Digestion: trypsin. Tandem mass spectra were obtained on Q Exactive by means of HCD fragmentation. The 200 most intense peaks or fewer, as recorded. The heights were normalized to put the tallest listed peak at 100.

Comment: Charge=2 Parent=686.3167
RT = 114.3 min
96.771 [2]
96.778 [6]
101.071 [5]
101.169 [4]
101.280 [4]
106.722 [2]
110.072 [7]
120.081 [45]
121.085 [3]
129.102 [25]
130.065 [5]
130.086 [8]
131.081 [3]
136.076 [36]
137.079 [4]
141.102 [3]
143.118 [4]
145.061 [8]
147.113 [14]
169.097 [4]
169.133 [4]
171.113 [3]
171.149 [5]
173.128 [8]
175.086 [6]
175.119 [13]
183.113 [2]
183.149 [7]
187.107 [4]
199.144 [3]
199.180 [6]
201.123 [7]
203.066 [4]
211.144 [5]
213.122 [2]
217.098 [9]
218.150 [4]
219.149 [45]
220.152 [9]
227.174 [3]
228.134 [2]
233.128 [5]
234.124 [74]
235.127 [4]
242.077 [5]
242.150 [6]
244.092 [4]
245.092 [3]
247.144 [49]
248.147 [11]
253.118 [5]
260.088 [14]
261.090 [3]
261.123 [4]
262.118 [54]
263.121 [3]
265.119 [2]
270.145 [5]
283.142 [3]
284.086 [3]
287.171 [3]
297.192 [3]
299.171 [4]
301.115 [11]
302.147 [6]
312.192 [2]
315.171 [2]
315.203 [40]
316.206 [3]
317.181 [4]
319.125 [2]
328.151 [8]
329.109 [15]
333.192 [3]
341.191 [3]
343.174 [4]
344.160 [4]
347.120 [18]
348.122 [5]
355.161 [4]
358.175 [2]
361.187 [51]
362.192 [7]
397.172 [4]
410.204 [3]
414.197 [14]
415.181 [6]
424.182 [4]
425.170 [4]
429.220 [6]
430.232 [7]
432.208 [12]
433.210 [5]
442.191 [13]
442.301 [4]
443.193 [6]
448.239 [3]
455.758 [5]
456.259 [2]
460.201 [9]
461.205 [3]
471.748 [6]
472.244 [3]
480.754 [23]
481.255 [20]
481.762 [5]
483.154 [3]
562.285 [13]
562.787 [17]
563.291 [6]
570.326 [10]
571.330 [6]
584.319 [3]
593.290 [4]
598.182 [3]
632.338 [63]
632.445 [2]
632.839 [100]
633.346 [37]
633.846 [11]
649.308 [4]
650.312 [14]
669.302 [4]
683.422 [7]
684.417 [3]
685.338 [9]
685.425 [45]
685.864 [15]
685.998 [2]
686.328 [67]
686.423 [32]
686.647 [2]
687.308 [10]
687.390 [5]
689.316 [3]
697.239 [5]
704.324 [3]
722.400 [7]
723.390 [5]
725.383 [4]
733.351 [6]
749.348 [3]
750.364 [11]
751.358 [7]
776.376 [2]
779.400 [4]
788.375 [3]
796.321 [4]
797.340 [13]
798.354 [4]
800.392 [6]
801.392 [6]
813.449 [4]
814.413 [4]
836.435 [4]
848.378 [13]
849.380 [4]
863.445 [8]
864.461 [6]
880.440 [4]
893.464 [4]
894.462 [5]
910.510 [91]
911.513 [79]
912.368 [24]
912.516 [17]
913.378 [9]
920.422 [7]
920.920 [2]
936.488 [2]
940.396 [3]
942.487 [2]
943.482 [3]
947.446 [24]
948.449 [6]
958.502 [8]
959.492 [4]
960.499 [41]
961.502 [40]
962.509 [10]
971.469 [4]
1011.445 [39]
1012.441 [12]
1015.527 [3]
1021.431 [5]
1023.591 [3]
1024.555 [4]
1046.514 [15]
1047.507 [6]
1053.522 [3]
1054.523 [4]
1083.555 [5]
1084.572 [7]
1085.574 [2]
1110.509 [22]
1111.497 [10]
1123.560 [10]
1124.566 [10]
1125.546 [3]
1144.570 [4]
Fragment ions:
| m/z | ion |
|---|---|
| 147.113 | y1 +K |
| 218.150 | y2 +A |
| 315.203 | y3 +P |
| 430.232 | y4 +D |
| 593.290 | y5 +Y |
| 650.312 | y6 +G |
| 797.340 | y7 +M(+15.99) |
| 912.368 | y8 +D |
| 1011.445 | y9 +V |
| 1110.509 | y10 +V |
| 262.118 | b2 +NF |
| 361.187 | b3 +V |
| 129.102 | y1-H2O |
| 130.086 | y1-NH3 |
| 201.123 | y2-NH3 |
| 297.192 | y3-H2O |
| 733.351 | y7-CH4SO |
| 848.378 | y8-CH4SO |
| 947.446 | y9-CH4SO |
| 1046.514 | y10-CH4SO |
| 245.092 | b2-NH3 |
| 343.174 | b3-H2O |
| 344.160 | b3-NH3 |
| 234.124 | a2 |
| 333.192 | a3 |
| 461.205 | int VVDM(+15.99) |
| 483.154 | int DM(+15.99)GY |
| 120.081 | imm F |
| 136.076 | imm Y |
| 121.085 | imm F isotope |
| 137.079 | imm Y isotope |
| 235.127 | a2 isotope |
| 263.121 | b2 isotope |
| 316.206 | y3 isotope |
| 362.192 | b3 isotope |
| 798.354 | y7 isotope |
| 849.380 | y8-CH4SO isotope |
| 913.378 | y8 isotope |
| 948.449 | y9-CH4SO isotope |
| 1012.441 | y9 isotope |
| 1047.507 | y10-CH4SO isotope |
| 1111.497 | y10 isotope |
Possible identities:
#1 NFVVDM(+15.99)GYDPAK, confident
Mods: oxidation on M6; Formula: C61H90N14O20S; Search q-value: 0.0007; Measured neutral mass: 1370.619 Da